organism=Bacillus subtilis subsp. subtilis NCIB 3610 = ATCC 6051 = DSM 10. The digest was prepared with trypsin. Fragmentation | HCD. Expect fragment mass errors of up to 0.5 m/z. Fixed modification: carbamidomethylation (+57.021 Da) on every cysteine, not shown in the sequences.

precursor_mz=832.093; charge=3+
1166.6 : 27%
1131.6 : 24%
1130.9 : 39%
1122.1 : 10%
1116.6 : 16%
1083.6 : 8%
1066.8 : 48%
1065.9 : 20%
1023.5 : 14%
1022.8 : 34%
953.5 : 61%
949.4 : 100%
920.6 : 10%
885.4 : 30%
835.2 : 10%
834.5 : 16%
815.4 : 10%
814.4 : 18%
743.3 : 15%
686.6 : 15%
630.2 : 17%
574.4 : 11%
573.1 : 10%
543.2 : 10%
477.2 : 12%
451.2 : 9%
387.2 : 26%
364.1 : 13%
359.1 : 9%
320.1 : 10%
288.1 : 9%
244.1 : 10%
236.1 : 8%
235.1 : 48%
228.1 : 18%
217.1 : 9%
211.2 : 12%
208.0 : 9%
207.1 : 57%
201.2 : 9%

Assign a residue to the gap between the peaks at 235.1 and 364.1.
A gap of 129.0 fits glutamate (E), residue mass 129.0.

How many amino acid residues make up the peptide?
23 residues.

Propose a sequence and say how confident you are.
YAESFGATGLRVESPDQLADVLR (secure, 99%)

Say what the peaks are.
949.4 -> y18^2, 207.1 -> a2, 235.1 -> b2, 1130.9 -> y21^2, 1022.8 -> y19^2, 885.4 -> y16^2, 1166.6 -> y22^2, 387.2 -> y3, 1065.9 -> y20^2, 814.4 -> y7, 834.5 -> y15^2, 364.1 -> b3, 815.4 -> y7 iso1, 920.6 -> y17^2, 451.2 -> b4, 217.1 -> b2-18, 288.1 -> y2